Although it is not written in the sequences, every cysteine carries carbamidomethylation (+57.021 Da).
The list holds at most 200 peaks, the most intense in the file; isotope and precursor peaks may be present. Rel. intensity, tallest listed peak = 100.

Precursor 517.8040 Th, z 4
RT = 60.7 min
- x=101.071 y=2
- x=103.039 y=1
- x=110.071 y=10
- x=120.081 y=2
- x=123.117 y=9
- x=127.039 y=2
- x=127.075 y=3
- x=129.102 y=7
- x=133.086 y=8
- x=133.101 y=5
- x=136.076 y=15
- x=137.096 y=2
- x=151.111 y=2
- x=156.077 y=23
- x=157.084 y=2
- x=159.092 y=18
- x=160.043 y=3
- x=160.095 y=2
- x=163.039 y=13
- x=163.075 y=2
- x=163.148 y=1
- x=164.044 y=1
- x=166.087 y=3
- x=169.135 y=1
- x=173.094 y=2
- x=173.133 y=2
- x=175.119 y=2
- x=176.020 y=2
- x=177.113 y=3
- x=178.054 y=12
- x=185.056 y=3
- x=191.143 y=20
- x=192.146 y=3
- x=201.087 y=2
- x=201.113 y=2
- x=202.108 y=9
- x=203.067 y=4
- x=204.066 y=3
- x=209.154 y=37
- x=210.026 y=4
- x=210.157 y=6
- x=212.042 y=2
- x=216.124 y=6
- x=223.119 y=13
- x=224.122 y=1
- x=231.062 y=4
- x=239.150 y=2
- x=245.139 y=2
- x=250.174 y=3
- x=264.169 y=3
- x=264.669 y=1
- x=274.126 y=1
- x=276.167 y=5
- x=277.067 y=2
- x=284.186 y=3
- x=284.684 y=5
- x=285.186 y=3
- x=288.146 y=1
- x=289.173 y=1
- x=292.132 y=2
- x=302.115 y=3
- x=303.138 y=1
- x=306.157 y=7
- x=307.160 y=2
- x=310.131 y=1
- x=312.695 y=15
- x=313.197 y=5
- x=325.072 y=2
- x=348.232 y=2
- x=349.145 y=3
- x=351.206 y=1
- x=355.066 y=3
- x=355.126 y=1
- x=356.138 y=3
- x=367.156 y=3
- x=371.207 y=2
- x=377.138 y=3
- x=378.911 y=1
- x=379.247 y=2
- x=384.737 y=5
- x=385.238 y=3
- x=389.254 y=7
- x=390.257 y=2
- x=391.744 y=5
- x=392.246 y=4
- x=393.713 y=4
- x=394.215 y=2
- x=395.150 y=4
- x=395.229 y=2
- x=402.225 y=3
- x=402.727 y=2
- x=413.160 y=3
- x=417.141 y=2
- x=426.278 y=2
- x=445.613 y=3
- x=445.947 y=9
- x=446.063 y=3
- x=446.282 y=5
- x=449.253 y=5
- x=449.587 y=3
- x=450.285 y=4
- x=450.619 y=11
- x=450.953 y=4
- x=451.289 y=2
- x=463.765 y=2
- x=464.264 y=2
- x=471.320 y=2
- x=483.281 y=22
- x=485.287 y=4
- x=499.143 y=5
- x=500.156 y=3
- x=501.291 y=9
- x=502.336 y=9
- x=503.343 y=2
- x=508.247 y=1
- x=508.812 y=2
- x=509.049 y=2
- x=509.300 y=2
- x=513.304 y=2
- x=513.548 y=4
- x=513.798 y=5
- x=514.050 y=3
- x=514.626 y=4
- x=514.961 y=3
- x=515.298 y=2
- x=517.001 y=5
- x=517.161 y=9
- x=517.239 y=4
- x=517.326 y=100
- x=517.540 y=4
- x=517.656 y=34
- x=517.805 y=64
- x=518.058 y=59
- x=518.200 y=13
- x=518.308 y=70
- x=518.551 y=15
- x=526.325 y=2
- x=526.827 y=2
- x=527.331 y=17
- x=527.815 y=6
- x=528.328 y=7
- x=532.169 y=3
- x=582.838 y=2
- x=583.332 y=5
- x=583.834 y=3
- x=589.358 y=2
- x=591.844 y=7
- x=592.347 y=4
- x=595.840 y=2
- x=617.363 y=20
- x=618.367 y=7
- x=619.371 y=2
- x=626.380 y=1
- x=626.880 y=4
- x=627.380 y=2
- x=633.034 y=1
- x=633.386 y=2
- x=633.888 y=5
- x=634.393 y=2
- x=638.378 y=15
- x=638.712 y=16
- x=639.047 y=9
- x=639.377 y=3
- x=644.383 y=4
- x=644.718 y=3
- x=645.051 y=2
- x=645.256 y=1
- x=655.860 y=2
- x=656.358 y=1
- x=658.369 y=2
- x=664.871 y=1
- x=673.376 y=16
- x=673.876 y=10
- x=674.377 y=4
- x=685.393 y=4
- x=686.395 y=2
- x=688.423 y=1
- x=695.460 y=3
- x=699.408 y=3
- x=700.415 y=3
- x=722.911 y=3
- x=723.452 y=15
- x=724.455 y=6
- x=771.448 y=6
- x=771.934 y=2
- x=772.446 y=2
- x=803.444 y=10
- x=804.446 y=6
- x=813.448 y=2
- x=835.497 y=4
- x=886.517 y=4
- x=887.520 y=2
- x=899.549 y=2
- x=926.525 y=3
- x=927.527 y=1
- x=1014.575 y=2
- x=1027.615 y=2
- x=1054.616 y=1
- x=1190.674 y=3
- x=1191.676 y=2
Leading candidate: SVRLAPVYQKLLERMKH [99%]
PTMs: none; Precursor mass error: +4.5 ppm; Share of listed intensity explained: 37%; Source protein: Transforming growth factor-beta-induced protein ig-h3 (TGFBI, Q15582); Organism: Homo sapiens; Precursor neutral mass: 2067.187 Da
Fragment matches:
- 101.071: Q immonium
- 110.071: H immonium
- 136.076: Y immonium
- 156.077: y(1)
- 264.169: b(5)(2+)
- 264.669: b(5)(2+) iso1
- 312.695: b(6)(2+)
- 313.197: b(6)(2+) iso1
- 449.253: y(10)(3+)
- 449.587: y(10)(3+) iso1
- 463.765: y(7)(2+)
- 464.264: y(7)(2+) iso1
- 513.304: precursor-H2O(4+)
- 513.548: precursor-NH3(4+)
- 513.798: precursor-NH3(4+) iso1
- 514.050: precursor-NH3(4+) iso2
- 514.626: y(12)(3+)
- 514.961: y(12)(3+) iso1
- 515.298: y(12)(3+) iso2
- 517.805: precursor(4+)
- 518.058: precursor(4+) iso1
- 518.308: precursor(4+) iso2
- 527.331: b(5)
- 527.815: y(8)(2+)
- 582.838: y(9)-H2O(2+)
- 583.332: y(9)-NH3(2+)
- 583.834: y(9)-NH3(2+) iso1
- 591.844: y(9)(2+)
- 592.347: y(9)(2+) iso1
- 638.378: b(16)(3+)
- 638.712: b(16)(3+) iso1
- 639.047: b(16)(3+) iso2
- 639.377: b(16)(3+) iso3
- 673.376: y(10)(2+)
- 673.876: y(10)(2+) iso1
- 674.377: y(10)(2+) iso2
- 695.460: a(7)
- 722.911: y(11)(2+)
- 723.452: b(7)
- 724.455: b(7) iso1
- 813.448: y(6)
- 886.517: b(8)
- 887.520: b(8) iso1
- 926.525: y(7)
- 927.527: y(7) iso1
- 1014.575: b(9)
- 1054.616: y(8)

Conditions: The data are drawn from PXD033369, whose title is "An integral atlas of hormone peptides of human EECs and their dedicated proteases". Organism(s): Homo sapiens. Sample details: genotype: CPE knockout. No protease digestion was performed before the peptides were measured. The experiment used Orbitrap Exploris 480 as its mass spectrometer.